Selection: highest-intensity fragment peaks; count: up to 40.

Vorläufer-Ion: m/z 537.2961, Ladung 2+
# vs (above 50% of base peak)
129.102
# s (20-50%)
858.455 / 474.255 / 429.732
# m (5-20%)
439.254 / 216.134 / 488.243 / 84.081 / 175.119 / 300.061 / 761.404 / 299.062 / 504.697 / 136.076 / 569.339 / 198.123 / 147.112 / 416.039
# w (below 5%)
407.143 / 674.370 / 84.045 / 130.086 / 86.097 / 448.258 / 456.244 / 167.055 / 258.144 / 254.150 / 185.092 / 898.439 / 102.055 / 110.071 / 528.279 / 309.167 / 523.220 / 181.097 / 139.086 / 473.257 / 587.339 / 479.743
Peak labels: 84.05 = imm. E-H2O, 84.08 = imm. K-NH3, 86.10 = imm. L/I, 102.06 = imm. E, 129.10 = y1-H2O, 130.09 = y1-NH3, 147.11 = y1, 198.12 = b2-H2O, 216.13 = b2, 258.14 = y2-H2O, 429.73 = y8^2, 456.24 = y4-H2O, 474.26 = y4, 587.34 = y5, 674.37 = y6, 761.40 = y7, 858.46 = y8
Possible identities: {"SKPSSLPTEK": 0.99}
Modified residues: none | Formula: C46H80N12O17 | Calculated monoisotopic mass: 1072.5764 Da | Precursor error: +1.1 ppm | Share of listed intensity explained: 66% | Backbone bonds with an ion: 6 of 9 | Protein's organism: Mus musculus

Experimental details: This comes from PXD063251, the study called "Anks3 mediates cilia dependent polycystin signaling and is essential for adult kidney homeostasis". The biological material was derived from Mus musculus. Sample conditions: strain: Pkd1 flox/flox; Pax8rtTA; TetOCre; material: primary kidney cell culture; extract: anti-Anks3 immunoprecipitate, 75 kDa gel band. Protease for the digest: trypsin. MS/MS acquired on Q Exactive Plus.